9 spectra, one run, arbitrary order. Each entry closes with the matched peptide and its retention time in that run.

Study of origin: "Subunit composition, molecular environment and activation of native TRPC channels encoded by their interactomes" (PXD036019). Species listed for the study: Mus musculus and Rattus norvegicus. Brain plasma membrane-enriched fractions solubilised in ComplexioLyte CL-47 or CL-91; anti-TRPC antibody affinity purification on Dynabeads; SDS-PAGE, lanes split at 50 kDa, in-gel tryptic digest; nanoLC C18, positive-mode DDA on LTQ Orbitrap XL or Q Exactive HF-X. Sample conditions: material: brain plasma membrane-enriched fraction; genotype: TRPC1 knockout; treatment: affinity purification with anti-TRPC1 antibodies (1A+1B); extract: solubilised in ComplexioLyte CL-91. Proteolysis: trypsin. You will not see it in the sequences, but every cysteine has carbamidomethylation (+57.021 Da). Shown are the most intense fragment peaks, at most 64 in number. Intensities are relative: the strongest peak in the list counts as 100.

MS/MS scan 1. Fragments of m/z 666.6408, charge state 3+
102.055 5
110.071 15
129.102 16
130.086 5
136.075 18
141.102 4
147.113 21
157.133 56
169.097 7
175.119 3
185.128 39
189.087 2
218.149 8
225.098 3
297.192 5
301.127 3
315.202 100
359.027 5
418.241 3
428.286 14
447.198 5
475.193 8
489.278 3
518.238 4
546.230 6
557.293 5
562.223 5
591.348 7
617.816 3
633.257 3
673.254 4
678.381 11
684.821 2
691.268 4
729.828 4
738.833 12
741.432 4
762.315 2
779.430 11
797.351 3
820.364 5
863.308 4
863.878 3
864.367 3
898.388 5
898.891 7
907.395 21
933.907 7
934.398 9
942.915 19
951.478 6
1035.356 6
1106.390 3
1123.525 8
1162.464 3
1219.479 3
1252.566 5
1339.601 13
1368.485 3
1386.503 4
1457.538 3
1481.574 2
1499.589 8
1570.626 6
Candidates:
1. IASSYHSEGDGDTSYLPAK (prob. 99%)
Marked peaks:
102.055 5 E immonium
110.071 15 H immonium
129.102 16 y1-H2O
130.086 5 y1-NH3
136.075 18 Y immonium
141.102 4 int PA-CO
147.113 21 y1
157.133 56 a2
169.097 7 int PA
175.119 3 ?
185.128 39 b2
189.087 2 int TS
218.149 8 y2
225.098 3 int HS
297.192 5 y3-H2O
301.127 3 int YH
315.202 100 y3
359.027 5 ?
418.241 3 ?
428.286 14 y4
447.198 5 ?
475.193 8 int SSYH
489.278 3 ?
518.238 4 ?
546.230 6 ?
557.293 5 ?
562.223 5 ?
591.348 7 y5
617.816 3 ?
633.257 3 ?
673.254 4 ?
678.381 11 y6
684.821 2 ?
691.268 4 ?
729.828 4 y14-H2O²⁺
738.833 12 y14²⁺
741.432 4 ?
762.315 2 ?
779.430 11 y7
797.351 3 ?
820.364 5 y15²⁺
863.308 4 ?
863.878 3 y16²⁺
864.367 3 y16²⁺ iso1
898.388 5 y17-H2O²⁺
898.891 7 y17-NH3²⁺
907.395 21 y17²⁺
933.907 7 y18-H2O²⁺
934.398 9 y18-NH3²⁺
942.915 19 y18²⁺
951.478 6 y9
1035.356 6 ?
1106.390 3 ?
1123.525 8 y11
1162.464 3 ?
1219.479 3 b12
1252.566 5 y12
1339.601 13 y13
1368.485 3 ?
1386.503 4 ?
1457.538 3 ?
1481.574 2 ?
1499.589 8 ?
1570.626 6 b15
RT: 39.4 min

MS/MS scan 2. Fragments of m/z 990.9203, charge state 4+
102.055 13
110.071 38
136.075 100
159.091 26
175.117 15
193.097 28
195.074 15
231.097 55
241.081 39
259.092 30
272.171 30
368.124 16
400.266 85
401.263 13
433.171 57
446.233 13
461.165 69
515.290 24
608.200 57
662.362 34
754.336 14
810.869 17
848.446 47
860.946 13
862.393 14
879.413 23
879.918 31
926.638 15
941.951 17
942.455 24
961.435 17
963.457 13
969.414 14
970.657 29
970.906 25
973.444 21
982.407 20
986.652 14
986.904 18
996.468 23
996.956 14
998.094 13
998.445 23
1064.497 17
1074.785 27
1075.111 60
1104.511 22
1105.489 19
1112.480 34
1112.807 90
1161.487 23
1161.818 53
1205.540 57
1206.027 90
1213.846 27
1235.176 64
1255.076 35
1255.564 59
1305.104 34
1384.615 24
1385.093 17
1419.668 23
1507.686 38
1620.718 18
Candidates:
1. EEGYM(+15.99)LDDSHCVVSDSEAYHLGQEETDWFDKPR (prob. 99%)
Marked peaks:
102.055 13 a1
110.071 38 H immonium
136.075 100 Y immonium
159.091 26 W immonium
175.117 15 y1
193.097 28 ?
195.074 15 ?
231.097 55 a2
241.081 39 b2-H2O
259.092 30 b2
272.171 30 y2
368.124 16 int GYM(+15.99)
400.266 85 y3
401.263 13 y3 iso1
433.171 57 ?
446.233 13 ?
461.165 69 b4-H2O
515.290 24 y4
608.200 57 b5-H2O
662.362 34 y5
754.336 14 y12²⁺
810.869 17 y13²⁺
848.446 47 y6
860.946 13 ?
862.393 14 ?
879.413 23 y14²⁺
879.918 31 y14²⁺ iso1
926.638 15 ?
941.951 17 ?
942.455 24 ?
961.435 17 ?
963.457 13 y7
969.414 14 ?
970.657 29 ?
970.906 25 ?
973.444 21 ?
982.407 20 ?
986.652 14 prec-NH3⁴⁺
986.904 18 prec-NH3⁴⁺ iso1
996.468 23 y16²⁺
996.956 14 y16²⁺ iso1
998.094 13 y25³⁺
998.445 23 y25³⁺ iso1
1064.497 17 y8
1074.785 27 y27³⁺
1075.111 60 y27³⁺ iso1
1104.511 22 y18²⁺
1105.489 19 ?
1112.480 34 y28³⁺
1112.807 90 y28³⁺ iso1
1161.487 23 y29³⁺
1161.818 53 y29³⁺ iso1
1205.540 57 y20²⁺
1206.027 90 y20²⁺ iso1
1213.846 27 ?
1235.176 64 ?
1255.076 35 y21²⁺
1255.564 59 y21²⁺ iso1
1305.104 34 ?
1384.615 24 y23²⁺
1385.093 17 ?
1419.668 23 ?
1507.686 38 y12
1620.718 18 y13
RT: 65.3 min

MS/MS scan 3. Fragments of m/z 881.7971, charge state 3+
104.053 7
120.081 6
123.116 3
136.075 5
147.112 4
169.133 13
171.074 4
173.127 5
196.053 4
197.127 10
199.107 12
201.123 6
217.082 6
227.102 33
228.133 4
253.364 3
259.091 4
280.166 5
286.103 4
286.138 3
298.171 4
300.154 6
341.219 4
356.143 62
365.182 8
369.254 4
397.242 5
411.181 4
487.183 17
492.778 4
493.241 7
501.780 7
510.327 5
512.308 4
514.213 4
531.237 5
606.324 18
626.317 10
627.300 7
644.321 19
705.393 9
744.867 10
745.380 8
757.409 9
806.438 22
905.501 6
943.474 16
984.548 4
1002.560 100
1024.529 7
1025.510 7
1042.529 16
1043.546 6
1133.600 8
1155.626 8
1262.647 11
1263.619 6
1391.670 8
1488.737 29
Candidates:
1. TDSINILADVLPEEMPVTVLQSMK (prob. 90%)
Marked peaks:
104.053 7 M immonium
120.081 6 ?
123.116 3 ?
136.075 5 ?
147.112 4 y1
169.133 13 int PV-CO
171.074 4 ?
173.127 5 int SI-CO
196.053 4 ?
197.127 10 int PV
199.107 12 int PE-CO
201.123 6 int SI
217.082 6 b2
227.102 33 int PE
228.133 4 int IN
253.364 3 ?
259.091 4 int EE
280.166 5 int PVT-H2O
286.103 4 b3-H2O
286.138 3 int ADV
298.171 4 int PVT
300.154 6 int LAD
341.219 4 int INI
356.143 62 int PEE
365.182 8 y3
369.254 4 ?
397.242 5 int PVTV
411.181 4 ?
487.183 17 int PEEM
492.778 4 y9-H2O²⁺
493.241 7 y4
501.780 7 y9²⁺
510.327 5 int PVTVL
512.308 4 ?
514.213 4 b5-NH3
531.237 5 b5
606.324 18 y5
626.317 10 b6-H2O
627.300 7 b6-NH3
644.321 19 b6
705.393 9 y6
744.867 10 y13²⁺
745.380 8 y13²⁺ iso1
757.409 9 b7
806.438 22 y7
905.501 6 y8
943.474 16 b9
984.548 4 y9-H2O
1002.560 100 y9
1024.529 7 b10-H2O
1025.510 7 b10-NH3
1042.529 16 b10
1043.546 6 b10 iso1
1133.600 8 y10
1155.626 8 b11
1262.647 11 y11
1263.619 6 ?
1391.670 8 y12
1488.737 29 y13
RT: 81.9 min

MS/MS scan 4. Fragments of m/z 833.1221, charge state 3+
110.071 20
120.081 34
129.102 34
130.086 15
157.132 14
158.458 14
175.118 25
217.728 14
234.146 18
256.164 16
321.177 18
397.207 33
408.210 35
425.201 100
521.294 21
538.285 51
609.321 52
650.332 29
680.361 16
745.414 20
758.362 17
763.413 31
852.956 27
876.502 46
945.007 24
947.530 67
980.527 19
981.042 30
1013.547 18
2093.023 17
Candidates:
1. (-17.03)-QEALLAAISEKDANIALLELSSSK (prob. 99%)
Marked peaks:
110.071 20 ?
120.081 34 ?
129.102 34 y1-H2O
130.086 15 y1-NH3
157.132 14 ?
158.458 14 ?
175.118 25 ?
217.728 14 ?
234.146 18 y2
256.164 16 int LAA
321.177 18 y3
397.207 33 a4
408.210 35 y4
425.201 100 b4
521.294 21 y5
538.285 51 b5
609.321 52 b6
650.332 29 y6
680.361 16 b7
745.414 20 y7-H2O
758.362 17 ?
763.413 31 y7
852.956 27 y16²⁺
876.502 46 y8
945.007 24 y18²⁺
947.530 67 y9
980.527 19 y19²⁺
981.042 30 y19²⁺ iso1
1013.547 18 ?
2093.023 17 ?
RT: 80.6 min

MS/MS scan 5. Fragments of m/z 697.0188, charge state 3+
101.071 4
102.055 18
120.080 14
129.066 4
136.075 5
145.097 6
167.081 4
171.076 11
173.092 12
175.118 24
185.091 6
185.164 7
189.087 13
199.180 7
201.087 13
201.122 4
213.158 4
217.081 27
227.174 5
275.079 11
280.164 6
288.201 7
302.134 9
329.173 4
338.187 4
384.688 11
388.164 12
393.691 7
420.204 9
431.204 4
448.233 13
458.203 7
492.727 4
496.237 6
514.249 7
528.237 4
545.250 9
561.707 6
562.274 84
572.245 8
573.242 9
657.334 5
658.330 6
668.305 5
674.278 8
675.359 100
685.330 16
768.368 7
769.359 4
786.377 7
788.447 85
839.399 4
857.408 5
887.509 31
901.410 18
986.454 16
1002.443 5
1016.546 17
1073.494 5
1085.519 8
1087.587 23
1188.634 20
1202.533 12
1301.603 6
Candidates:
1. TDPSLCNITAEVLLNCLR (prob. 99%)
Marked peaks:
101.071 4 ?
102.055 18 E immonium
120.080 14 ?
129.066 4 ?
136.075 5 ?
145.097 6 int TA-CO
167.081 4 int PS-H2O
171.076 11 ?
173.092 12 int TA
175.118 24 y1
185.091 6 int PS
185.164 7 int VL-CO
189.087 13 a2
199.180 7 int LL-CO
201.087 13 int AE
201.122 4 int SL
213.158 4 int VL
217.081 27 b2
227.174 5 int LL
275.079 11 int CN
280.164 6 ?
288.201 7 y2
302.134 9 int TAE
329.173 4 ?
338.187 4 y5²⁺
384.688 11 ?
388.164 12 int LCN
393.691 7 ?
420.204 9 ?
431.204 4 y3-NH3
448.233 13 y3
458.203 7 int PSLC
492.727 4 ?
496.237 6 b5-H2O
514.249 7 b5
528.237 4 ?
545.250 9 y4-NH3
561.707 6 ?
562.274 84 y4
572.245 8 int PSLCN
573.242 9 ?
657.334 5 ?
658.330 6 y5-NH3
668.305 5 ?
674.278 8 b6
675.359 100 y5
685.330 16 int PSLCNI
768.368 7 ?
769.359 4 ?
786.377 7 ?
788.447 85 y6
839.399 4 ?
857.408 5 ?
887.509 31 y7
901.410 18 b8
986.454 16 ?
1002.443 5 b9
1016.546 17 y8
1073.494 5 b10
1085.519 8 ?
1087.587 23 y9
1188.634 20 y10
1202.533 12 b11
1301.603 6 b12
RT: 78.2 min

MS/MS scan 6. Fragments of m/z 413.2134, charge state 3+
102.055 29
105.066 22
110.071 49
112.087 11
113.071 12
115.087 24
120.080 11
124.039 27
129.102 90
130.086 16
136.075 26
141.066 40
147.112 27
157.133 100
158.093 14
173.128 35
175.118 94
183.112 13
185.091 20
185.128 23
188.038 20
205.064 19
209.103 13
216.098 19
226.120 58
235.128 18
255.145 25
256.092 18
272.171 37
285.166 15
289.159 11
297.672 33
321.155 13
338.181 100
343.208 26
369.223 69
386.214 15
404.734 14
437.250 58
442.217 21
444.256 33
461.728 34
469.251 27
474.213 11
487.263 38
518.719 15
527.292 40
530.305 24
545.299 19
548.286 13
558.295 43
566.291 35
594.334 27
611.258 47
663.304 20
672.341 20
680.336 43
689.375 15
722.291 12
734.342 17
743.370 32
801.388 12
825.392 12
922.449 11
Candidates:
1. RQTTANEVYR (prob. 99%)
Marked peaks:
102.055 29 E immonium
105.066 22 ?
110.071 49 ?
112.087 11 R-NH3 immonium
113.071 12 ?
115.087 24 ?
120.080 11 ?
124.039 27 ?
129.102 90 ?
130.086 16 ?
136.075 26 Y immonium
141.066 40 ?
147.112 27 ?
157.133 100 ?
158.093 14 y1-NH3
173.128 35 ?
175.118 94 y1
183.112 13 ?
185.091 20 ?
185.128 23 ?
188.038 20 ?
205.064 19 ?
209.103 13 ?
216.098 19 ?
226.120 58 ?
235.128 18 b4-H2O²⁺
255.145 25 ?
256.092 18 ?
272.171 37 ?
285.166 15 b2
289.159 11 ?
297.672 33 ?
321.155 13 y2-NH3
338.181 100 y2
343.208 26 ?
369.223 69 ?
386.214 15 b3
404.734 14 ?
437.250 58 y3
442.217 21 b8-NH3²⁺
444.256 33 ?
461.728 34 ?
469.251 27 b4-H2O
474.213 11 ?
487.263 38 b4
518.719 15 ?
527.292 40 ?
530.305 24 a5
545.299 19 ?
548.286 13 y4-H2O
558.295 43 b5
566.291 35 y4
594.334 27 ?
611.258 47 ?
663.304 20 y5-NH3
672.341 20 b6
680.336 43 y5
689.375 15 ?
722.291 12 ?
734.342 17 y6-NH3
743.370 32 ?
801.388 12 b7
825.392 12 ?
922.449 11 ?
RT: 22.1 min

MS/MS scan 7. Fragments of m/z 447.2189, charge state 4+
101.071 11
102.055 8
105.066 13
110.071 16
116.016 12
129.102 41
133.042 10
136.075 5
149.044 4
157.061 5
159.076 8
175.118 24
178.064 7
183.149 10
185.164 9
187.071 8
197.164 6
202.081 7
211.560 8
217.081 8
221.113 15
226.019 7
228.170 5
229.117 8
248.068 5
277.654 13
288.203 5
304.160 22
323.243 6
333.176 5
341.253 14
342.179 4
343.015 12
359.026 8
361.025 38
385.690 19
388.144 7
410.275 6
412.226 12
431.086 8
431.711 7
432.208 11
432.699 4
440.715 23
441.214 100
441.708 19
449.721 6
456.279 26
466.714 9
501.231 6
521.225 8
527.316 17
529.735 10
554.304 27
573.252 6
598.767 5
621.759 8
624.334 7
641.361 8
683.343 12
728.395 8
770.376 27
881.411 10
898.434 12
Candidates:
1. KVLDANSCQSELHER (prob. 99%)
Marked peaks:
101.071 11 Q immonium
102.055 8 E immonium
105.066 13 ?
110.071 16 H immonium
116.016 12 ?
129.102 41 ?
133.042 10 C(cam) immonium
136.075 5 ?
149.044 4 ?
157.061 5 ?
159.076 8 int DA-CO
175.118 24 y1
178.064 7 ?
183.149 10 ?
185.164 9 ?
187.071 8 int DA
197.164 6 ?
202.081 7 int NS
211.560 8 ?
217.081 8 int SE
221.113 15 y3²⁺
226.019 7 ?
228.170 5 b2
229.117 8 int LD
248.068 5 int SC
277.654 13 y4²⁺
288.203 5 ?
304.160 22 y2
323.243 6 b3-H2O
333.176 5 ?
341.253 14 b3
342.179 4 y5²⁺
343.015 12 ?
359.026 8 ?
361.025 38 ?
385.690 19 y6²⁺
388.144 7 int DANS
410.275 6 ?
412.226 12 ?
431.086 8 ?
431.711 7 ?
432.208 11 ?
432.699 4 ?
440.715 23 y7-H2O²⁺
441.214 100 y3
441.708 19 ?
449.721 6 y7²⁺
456.279 26 b4
466.714 9 ?
501.231 6 ?
521.225 8 y8-NH3²⁺
527.316 17 b5
529.735 10 y8²⁺
554.304 27 y4
573.252 6 y9²⁺
598.767 5 ?
621.759 8 y10-NH3²⁺
624.334 7 b6-NH3
641.361 8 b6
683.343 12 y5
728.395 8 b7
770.376 27 y6
881.411 10 y7-NH3
898.434 12 y7
RT: 30.5 min

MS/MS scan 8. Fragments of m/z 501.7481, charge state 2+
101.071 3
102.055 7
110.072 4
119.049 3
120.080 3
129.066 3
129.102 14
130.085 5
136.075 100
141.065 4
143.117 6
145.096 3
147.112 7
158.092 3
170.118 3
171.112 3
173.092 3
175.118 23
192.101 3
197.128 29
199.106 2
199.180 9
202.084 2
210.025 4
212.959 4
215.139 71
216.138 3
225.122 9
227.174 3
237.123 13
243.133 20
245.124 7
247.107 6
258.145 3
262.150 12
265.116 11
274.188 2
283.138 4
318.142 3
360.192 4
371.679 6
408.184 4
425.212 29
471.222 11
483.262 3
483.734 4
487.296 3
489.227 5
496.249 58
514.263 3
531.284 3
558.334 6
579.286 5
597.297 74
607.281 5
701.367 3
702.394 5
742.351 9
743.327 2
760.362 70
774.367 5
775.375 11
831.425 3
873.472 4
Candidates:
1. ELYTAYSR (prob. 99%)
Marked peaks:
101.071 3 ?
102.055 7 a1
110.072 4 ?
119.049 3 ?
120.080 3 ?
129.066 3 ?
129.102 14 ?
130.085 5 ?
136.075 100 Y immonium
141.065 4 ?
143.117 6 ?
145.096 3 int TA-CO
147.112 7 ?
158.092 3 y1-NH3
170.118 3 ?
171.112 3 ?
173.092 3 int TA
175.118 23 y1
192.101 3 ?
197.128 29 ?
199.106 2 ?
199.180 9 ?
202.084 2 ?
210.025 4 ?
212.959 4 ?
215.139 71 a2
216.138 3 a2 iso1
225.122 9 b2-H2O
227.174 3 ?
237.123 13 int YT-CO
243.133 20 b2
245.124 7 y2-NH3
247.107 6 int YT-H2O
258.145 3 ?
262.150 12 y2
265.116 11 int YT
274.188 2 ?
283.138 4 ?
318.142 3 ?
360.192 4 ?
371.679 6 y6-H2O²⁺
408.184 4 y3-NH3
425.212 29 y3
471.222 11 ?
483.262 3 ?
483.734 4 ?
487.296 3 ?
489.227 5 ?
496.249 58 y4
514.263 3 ?
531.284 3 ?
558.334 6 ?
579.286 5 y5-H2O
597.297 74 y5
607.281 5 ?
701.367 3 ?
702.394 5 ?
742.351 9 y6-H2O
743.327 2 y6-NH3
760.362 70 y6
774.367 5 ?
775.375 11 ?
831.425 3 ?
873.472 4 ?
RT: 37.6 min

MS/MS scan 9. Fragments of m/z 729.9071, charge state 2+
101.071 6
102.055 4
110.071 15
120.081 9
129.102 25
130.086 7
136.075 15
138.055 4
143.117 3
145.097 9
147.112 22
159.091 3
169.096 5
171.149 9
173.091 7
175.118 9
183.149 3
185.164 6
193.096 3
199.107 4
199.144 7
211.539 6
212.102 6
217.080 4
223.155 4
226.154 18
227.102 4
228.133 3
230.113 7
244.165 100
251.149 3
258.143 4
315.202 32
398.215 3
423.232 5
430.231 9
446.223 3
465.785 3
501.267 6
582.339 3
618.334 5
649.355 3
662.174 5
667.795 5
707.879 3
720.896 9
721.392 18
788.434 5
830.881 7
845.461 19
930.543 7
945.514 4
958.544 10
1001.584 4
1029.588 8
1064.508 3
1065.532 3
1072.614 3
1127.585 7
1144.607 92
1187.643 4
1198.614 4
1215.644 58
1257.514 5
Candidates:
1. RFSLNLGGIADAPK (prob. 99%)
Marked peaks:
101.071 6 ?
102.055 4 ?
110.071 15 ?
120.081 9 F immonium
129.102 25 y1-H2O
130.086 7 y1-NH3
136.075 15 ?
138.055 4 ?
143.117 3 ?
145.097 9 ?
147.112 22 y1
159.091 3 ?
169.096 5 int AP
171.149 9 ?
173.091 7 ?
175.118 9 ?
183.149 3 ?
185.164 6 ?
193.096 3 ?
199.107 4 ?
199.144 7 ?
211.539 6 ?
212.102 6 ?
217.080 4 ?
223.155 4 ?
226.154 18 y2-H2O
227.102 4 ?
228.133 3 int LN
230.113 7 ?
244.165 100 y2
251.149 3 ?
258.143 4 ?
315.202 32 y3
398.215 3 ?
423.232 5 b8²⁺
430.231 9 y4
446.223 3 ?
465.785 3 ?
501.267 6 y5
582.339 3 ?
618.334 5 b5
649.355 3 ?
662.174 5 ?
667.795 5 ?
707.879 3 ?
720.896 9 prec-H2O²⁺
721.392 18 prec-NH3²⁺
788.434 5 b7
830.881 7 ?
845.461 19 b8
930.543 7 a9
945.514 4 ?
958.544 10 b9
1001.584 4 a10
1029.588 8 b10
1064.508 3 ?
1065.532 3 ?
1072.614 3 ?
1127.585 7 b11-NH3
1144.607 92 b11
1187.643 4 a12
1198.614 4 b12-NH3
1215.644 58 b12
1257.514 5 ?
RT: 58.7 min